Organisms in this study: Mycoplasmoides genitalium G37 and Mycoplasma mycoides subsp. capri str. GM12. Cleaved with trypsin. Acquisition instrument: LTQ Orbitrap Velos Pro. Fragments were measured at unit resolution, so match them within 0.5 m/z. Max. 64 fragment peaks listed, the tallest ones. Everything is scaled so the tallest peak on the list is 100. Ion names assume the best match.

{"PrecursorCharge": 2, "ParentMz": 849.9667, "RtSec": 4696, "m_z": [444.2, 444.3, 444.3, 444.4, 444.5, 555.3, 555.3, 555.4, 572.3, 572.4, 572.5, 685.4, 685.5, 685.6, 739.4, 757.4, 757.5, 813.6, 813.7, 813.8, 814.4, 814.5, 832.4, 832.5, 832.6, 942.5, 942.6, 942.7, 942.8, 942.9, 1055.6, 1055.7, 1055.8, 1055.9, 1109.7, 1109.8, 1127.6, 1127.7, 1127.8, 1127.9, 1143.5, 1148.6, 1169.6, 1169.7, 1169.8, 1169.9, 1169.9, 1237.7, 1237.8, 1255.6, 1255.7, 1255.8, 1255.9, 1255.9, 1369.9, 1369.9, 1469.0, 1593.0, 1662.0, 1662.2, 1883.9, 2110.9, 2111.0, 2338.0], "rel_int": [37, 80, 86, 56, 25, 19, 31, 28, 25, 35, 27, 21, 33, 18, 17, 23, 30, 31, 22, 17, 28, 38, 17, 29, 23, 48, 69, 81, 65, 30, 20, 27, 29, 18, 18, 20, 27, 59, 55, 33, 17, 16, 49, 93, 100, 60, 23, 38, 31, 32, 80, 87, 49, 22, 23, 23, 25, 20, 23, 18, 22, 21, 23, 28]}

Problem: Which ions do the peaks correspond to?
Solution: 444.3 (y4); 572.4 (y5); 685.5 (y6); 813.6 (y7); 942.7 (y8); 1055.8 (y9); 1169.8 (y10); 1369.9 (y12); 1469.0 (y13); 757.5 (b7); 1127.7 (b10); 1255.8 (b11); 555.4 (y5-NH3); 739.4 (b7-H2O); 1109.8 (b10-H2O); 1237.7 (b11-H2O)

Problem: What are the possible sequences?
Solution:
* TEVSINIEQIQPISK	almost certain, 99%

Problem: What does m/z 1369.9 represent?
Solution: The peak at m/z 1369.9 is y12: the last 12 residues (SINIEQIQPISK), charge 1+.

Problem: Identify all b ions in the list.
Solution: b7, b10 and b11.

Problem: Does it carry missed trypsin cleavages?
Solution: None present.